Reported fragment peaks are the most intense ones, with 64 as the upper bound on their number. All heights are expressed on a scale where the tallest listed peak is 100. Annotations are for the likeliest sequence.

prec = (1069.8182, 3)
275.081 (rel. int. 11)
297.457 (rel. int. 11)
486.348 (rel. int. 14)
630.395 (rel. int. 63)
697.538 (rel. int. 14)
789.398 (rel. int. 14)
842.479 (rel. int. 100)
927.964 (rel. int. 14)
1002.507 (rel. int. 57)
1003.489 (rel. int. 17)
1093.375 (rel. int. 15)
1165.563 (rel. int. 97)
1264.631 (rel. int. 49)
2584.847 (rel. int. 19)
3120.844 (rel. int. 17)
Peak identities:
630.395  y6+
842.479  y8+ +PD
1002.507  y9+ +C[Carbamidomethyl]
1165.563  y10+ +Y
1264.631  y11+ +V
789.398  b7+
275.081  int(NC[Carbamidomethyl])
Top candidate: PVHNNNIC[Carbamidomethyl]INC[Carbamidomethyl]FNC[Carbamidomethyl]WVYC[Carbamidomethyl]PDAAILSR
Match probability: 0.60

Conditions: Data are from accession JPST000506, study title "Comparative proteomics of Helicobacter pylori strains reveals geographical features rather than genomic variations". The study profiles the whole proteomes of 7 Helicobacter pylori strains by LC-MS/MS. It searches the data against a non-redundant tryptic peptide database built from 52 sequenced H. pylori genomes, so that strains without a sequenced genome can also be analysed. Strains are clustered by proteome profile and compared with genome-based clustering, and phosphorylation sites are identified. Recorded for this sample: organism: Helicobacter pylori. Peptides were produced with trypsin as the protease.